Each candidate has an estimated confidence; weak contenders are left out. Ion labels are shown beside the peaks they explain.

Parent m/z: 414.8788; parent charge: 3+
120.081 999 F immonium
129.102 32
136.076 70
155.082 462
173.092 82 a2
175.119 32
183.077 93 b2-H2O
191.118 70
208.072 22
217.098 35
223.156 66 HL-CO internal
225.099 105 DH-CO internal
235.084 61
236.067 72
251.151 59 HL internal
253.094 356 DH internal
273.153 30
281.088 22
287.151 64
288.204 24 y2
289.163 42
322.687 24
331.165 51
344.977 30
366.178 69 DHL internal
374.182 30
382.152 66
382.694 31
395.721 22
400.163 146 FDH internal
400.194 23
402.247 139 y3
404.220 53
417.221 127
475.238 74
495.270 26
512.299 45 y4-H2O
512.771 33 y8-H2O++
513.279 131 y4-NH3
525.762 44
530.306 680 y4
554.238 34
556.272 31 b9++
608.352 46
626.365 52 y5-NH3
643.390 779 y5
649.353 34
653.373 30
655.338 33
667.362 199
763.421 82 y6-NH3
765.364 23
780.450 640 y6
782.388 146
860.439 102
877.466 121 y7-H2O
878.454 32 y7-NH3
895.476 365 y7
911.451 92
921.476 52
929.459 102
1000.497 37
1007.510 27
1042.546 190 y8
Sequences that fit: {"EAFDHLQNRL": "99%"}
Formula: C54H83N17O17
Precursor mass error: -0.6 ppm
Matched intensity: 67%
Backbone bonds with an ion: 8 of 9
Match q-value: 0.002
From protein: Terminal nucleotidyltransferase 5C (TENT5C, Q5VWP2)
Taxon: Homo sapiens
Measured neutral mass: 1241.615 Da

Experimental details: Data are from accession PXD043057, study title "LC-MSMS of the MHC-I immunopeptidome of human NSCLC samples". This one is from Homo sapiens. Recorded for this sample: material: lung tumor tissue; clinical group: non-small cell lung carcinoma; extract: MHC class I immunoprecipitation (W6/32), eluted peptides. The spectra come from peptides that were not subjected to protease digestion. The instrument in this experiment was orbitrap.